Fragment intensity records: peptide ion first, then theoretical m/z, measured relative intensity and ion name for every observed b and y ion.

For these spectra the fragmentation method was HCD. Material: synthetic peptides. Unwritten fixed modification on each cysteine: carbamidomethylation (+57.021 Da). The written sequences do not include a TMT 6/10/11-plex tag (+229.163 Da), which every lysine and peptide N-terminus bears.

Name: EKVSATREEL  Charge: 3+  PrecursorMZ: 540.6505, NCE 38
132.10	44	y1
261.14	5	y2
358.74	52	b2++
359.21	32	b1
390.19	5	y3
408.27	43	b3++
451.79	54	b4++
487.31	95	b5++
537.83	100	b6++
615.88	5	b7++
631.37	62	y9++
647.34	14	y5
718.37	21	y6
805.41	37	y7
904.47	19	y8

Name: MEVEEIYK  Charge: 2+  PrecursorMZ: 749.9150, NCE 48
361.21	63	b1
376.28	39	y1
490.25	100	b2
539.34	25	y2
589.32	27	b3
652.42	8	y3
718.36	45	b4
781.47	3	y4
847.41	34	b5
910.51	3	y5
960.49	4	b6
1009.58	1	y6

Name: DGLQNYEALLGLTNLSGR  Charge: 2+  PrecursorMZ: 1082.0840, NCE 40
175.12	70	y1
232.14	17	y2
319.17	25	y3
345.20	91	b1
402.22	100	b2
432.26	21	y4
515.30	88	b3
546.30	21	y5
643.36	86	b4
647.35	25	y6
757.40	96	b5
760.43	12	y7
817.45	58	y8
920.47	43	b6
930.54	45	y9
1043.62	38	y10
1049.51	79	b7
1114.66	75	y11
1120.55	96	b8
1233.63	51	b9
1243.70	35	y12
1346.72	16	b10
1403.74	18	b11
1406.76	34	y13
1516.82	4	b12
1520.81	39	y14
1648.87	23	y15
1761.95	6	y16
1818.97	52	y17
1989.05	12	b17

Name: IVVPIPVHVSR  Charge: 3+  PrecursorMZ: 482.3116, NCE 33
175.12	2	y1
249.64	15	y4++
262.15	3	y2
299.18	3	y5++
343.25	5	b1
347.70	20	y6++
361.22	7	y3
442.32	21	b2
498.28	22	y4
541.39	100	b3
597.35	8	y5
638.44	3	b4
694.40	65	y6
751.53	16	b5
807.48	2	y7
904.54	2	y8

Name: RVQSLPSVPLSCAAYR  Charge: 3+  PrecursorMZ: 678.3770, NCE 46
175.12	100	y1
193.64	12	b1++
243.17	4	b2++
307.20	17	b3++
338.18	13	y2
350.72	60	b4++
386.27	25	b1
407.26	42	b5++
409.22	13	y3
455.79	34	b6++
480.26	23	y4
499.30	32	b7++
548.84	14	b8++
597.36	14	b9++
613.40	14	b3
640.29	21	y5
700.43	37	b4
727.32	81	y6
813.51	34	b5
840.40	44	y7
910.57	3	b6
937.46	95	y8
997.60	22	b7
1036.52	5	y9
1096.67	3	b8
1123.56	7	y10
1220.61	11	y11

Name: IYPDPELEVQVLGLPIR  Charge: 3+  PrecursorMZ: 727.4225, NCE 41
175.12	20	y1
343.25	22	b1
385.26	22	y3
498.34	6	y4
506.32	36	b2
555.36	41	y5
668.45	31	y6
718.40	100	b4
767.51	20	y7
815.45	2	b5
895.57	22	y8
944.49	60	b6
994.64	11	y9
1057.58	7	b7
1123.68	7	y10
1186.62	12	b8
1236.77	2	y11
1285.69	1	b9

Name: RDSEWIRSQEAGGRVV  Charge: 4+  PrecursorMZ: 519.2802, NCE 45
118.09	18	y1
193.64	26	b1++
217.15	9	y2
251.15	73	b2++
294.67	13	b3++
359.19	80	b4++
386.27	10	b1
391.55	13	b7+++
430.28	11	y4
451.74	6	y9++
452.23	71	b5++
487.30	100	y5
501.30	8	b2
506.26	31	b10+++
508.77	35	b6++
529.79	10	y10++
529.94	16	b11+++
548.95	23	b12+++
558.34	86	y6
567.96	16	b13+++
586.33	34	y11++
586.82	18	b7++
630.34	48	b8++
679.37	26	y12++
687.38	35	y7
694.37	10	b9++
717.37	22	b4
743.89	8	y13++
758.89	14	b10++
787.41	13	y14++
815.44	10	y8
902.47	15	y9
903.45	23	b5

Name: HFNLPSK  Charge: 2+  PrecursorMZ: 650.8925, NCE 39
367.23	50	b1
376.28	33	y1
463.31	6	y2
514.30	18	b2
560.36	100	y3
628.34	41	b3
673.44	19	y4
741.42	25	b4
787.49	16	y5
925.51	5	b6
934.56	18	y6

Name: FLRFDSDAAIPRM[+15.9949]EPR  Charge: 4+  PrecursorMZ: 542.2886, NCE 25
175.12	5	y1
272.17	100	y2
323.72	5	b3++
454.76	27	b5++
528.78	18	y9++
555.79	27	b7++
591.31	5	b8++
626.83	18	b9++
629.81	9	y11++
632.33	73	b14+++

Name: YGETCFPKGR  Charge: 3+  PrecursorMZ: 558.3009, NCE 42
175.12	100	y1
232.14	15	y2
343.73	23	y4++
393.23	35	b1
417.26	17	y5++
450.26	31	b2
497.28	10	y6++
547.80	34	y7++
579.30	76	b3
612.32	4	y8++
640.83	37	y9++
680.35	49	b4
686.45	29	y4
721.38	5	b8++
749.89	16	b9++
833.52	9	y5
840.38	36	b5
987.44	12	b6
993.55	6	y6
1094.60	8	y7
1280.66	7	y9